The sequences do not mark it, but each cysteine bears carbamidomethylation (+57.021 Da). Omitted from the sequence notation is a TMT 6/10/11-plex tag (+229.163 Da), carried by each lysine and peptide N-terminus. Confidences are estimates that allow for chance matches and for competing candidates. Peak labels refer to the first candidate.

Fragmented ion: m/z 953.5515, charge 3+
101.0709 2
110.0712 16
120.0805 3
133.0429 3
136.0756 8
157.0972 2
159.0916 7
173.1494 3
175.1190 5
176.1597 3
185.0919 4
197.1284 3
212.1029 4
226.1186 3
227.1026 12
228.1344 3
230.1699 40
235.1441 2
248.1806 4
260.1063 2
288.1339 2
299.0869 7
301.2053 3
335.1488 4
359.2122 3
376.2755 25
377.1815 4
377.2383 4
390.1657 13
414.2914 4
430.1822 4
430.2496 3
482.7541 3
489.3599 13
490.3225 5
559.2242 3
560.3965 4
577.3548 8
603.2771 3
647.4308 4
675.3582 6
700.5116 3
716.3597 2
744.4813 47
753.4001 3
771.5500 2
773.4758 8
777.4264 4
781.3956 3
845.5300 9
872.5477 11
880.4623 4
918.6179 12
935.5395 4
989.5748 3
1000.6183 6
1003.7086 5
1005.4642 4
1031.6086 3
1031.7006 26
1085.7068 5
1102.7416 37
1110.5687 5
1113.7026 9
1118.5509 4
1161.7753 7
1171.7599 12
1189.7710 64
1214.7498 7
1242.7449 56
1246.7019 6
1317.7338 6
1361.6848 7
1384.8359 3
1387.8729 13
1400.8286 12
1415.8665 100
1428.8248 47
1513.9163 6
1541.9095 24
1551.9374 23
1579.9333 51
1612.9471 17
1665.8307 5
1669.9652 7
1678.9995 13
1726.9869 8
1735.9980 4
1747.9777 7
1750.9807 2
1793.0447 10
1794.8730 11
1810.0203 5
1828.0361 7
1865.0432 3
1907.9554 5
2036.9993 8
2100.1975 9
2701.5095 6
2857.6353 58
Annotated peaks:
y1	376.2755
y2	489.3599
y3	560.3965
y4	647.4308
y5	744.4813
y6	845.5300
y7	1031.6086
y10	1246.7019
y11	1317.7338
b1	359.2122
b2	430.2496
b5	1000.6183
b6	1113.7026
b7	1242.7449
b8	1428.8248
b9	1541.9095
b10	1612.9471
b11	1669.9652
b12	1726.9869
b13	1828.0361
b13-H2O	1810.0203
a6	1085.7068
a7	1214.7498
a8	1400.8286
a9	1513.9163
immonium W	159.0916
whole tag	230.1699
Peptide matches:
#1 EAVKNLEWIAGGTWTPSALK	secure
Chemical formula: C124[13C]12H215N28[15N]3O35; Calculated mass: 2857.6311 Da; Error: +0.6 ppm; Share of listed intensity explained: 35%; Bonds covered: 17 of 19; Taxon: Homo sapiens; Stretches of unproven order: V3-N5

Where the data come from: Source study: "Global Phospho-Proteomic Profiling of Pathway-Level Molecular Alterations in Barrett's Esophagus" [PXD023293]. This sample is of Homo sapiens origin. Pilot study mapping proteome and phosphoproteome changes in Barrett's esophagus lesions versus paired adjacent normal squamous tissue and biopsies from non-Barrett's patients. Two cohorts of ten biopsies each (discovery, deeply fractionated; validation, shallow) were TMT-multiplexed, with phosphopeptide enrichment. Recorded for this sample: material: esophageal biopsy; multiplexed: Barrett's esophagus, paired adjacent normal and non-Barrett's control biopsies. Proteolytic enzyme: trypsin. Run on Q Exactive HF-X. The peak lists were processed by MaxQuant, which moves fragments of known charge to their 1+ m/z.